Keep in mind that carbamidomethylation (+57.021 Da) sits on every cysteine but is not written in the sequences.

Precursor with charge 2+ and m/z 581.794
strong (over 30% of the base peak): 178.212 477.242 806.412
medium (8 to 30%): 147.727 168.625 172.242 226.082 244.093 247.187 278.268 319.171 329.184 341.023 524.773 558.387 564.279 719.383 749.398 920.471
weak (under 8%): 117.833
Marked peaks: y3 at 319.171, y5 at 477.242, y6 at 719.383, y7 at 806.412, b2 at 244.093, b2-H2O at 226.082, a3 at 329.184
Top hit: (ac)-SNLSK(gg)GTGSR [0.99]
Modified residues: acetylation on the N-terminus and a diglycine remnant of ubiquitin on K5
Theoretical neutral mass: 1161.5738 Da
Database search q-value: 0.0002
Taxon: Homo sapiens
Measured neutral mass: 1161.573 Da

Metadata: The analysed material came from Homo sapiens. The sample: strain: HEK293T; material: cells; genotype: mysterin wild type overexpression; extract: K-ε-GG ubiquitin remnant peptide enrichment. The digesting enzyme was trypsin. Acquisition details: instrument Orbitrap Fusion Lumos, fragmentation HCD.